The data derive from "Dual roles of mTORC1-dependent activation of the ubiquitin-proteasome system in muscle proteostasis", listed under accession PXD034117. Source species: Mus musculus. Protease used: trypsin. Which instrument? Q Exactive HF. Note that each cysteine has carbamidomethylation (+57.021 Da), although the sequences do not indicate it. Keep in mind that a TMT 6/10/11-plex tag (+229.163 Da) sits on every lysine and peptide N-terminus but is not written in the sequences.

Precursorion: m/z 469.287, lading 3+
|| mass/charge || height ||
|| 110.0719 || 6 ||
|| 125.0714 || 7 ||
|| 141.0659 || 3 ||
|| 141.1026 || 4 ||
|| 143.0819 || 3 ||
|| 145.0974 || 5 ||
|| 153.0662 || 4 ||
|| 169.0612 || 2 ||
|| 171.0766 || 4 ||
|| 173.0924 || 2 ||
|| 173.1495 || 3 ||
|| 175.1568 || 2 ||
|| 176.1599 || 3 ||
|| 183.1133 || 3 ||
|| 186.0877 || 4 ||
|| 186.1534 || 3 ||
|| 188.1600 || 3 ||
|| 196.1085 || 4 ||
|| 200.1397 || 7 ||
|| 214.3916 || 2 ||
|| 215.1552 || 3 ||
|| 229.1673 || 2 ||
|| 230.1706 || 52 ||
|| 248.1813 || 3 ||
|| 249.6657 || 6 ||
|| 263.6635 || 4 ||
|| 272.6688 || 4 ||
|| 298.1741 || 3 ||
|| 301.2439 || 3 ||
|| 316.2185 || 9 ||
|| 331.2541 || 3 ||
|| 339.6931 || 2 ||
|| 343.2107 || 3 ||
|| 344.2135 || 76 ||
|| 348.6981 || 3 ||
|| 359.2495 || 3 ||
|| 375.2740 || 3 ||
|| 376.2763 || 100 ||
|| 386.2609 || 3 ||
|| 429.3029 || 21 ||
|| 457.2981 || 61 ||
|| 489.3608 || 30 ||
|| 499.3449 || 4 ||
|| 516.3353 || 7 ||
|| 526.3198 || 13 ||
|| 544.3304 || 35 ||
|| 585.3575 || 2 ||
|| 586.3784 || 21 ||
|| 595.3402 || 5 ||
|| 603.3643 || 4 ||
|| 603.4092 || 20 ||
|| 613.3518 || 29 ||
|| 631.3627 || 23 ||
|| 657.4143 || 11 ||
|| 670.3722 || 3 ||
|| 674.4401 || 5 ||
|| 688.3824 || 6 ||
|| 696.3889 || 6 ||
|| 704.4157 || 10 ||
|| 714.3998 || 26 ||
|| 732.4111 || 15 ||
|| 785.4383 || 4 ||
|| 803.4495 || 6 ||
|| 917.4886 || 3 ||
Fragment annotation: 376.2763: y1, 489.3608: y2, 603.4092: y3, 674.4401: y4, 344.2135: b1, 457.2981: b2, 544.3304: b3, 631.3627: b4, 732.4111: b5, 803.4495: b6, 917.4886: b7, 359.2495: y1-NH3, 586.3784: y3-NH3, 657.4143: y4-NH3, 526.3198: b3-H2O, 613.3518: b4-H2O, 714.3998: b5-H2O, 785.4383: b6-H2O, 316.2185: a1, 429.3029: a2, 516.3353: a3, 603.3643: a4, 704.4157: a5, 145.0974: int TA-CO, 173.0924: int TA, 186.0877: int AN, 230.1706: intact tag
Sequence: NLSSTANLK
ID confidence: very high, 99%
Next best: none close
Mods: only the fixed ones | Chemical formula: C55[13C]8H110N14[15N]2O19 | Backbone bonds with an ion: 8 of 8 | From protein: Titin (Ttn, A2ASS6) | Protein's organism: Mus musculus | Precursor neutral mass: 1404.839 Da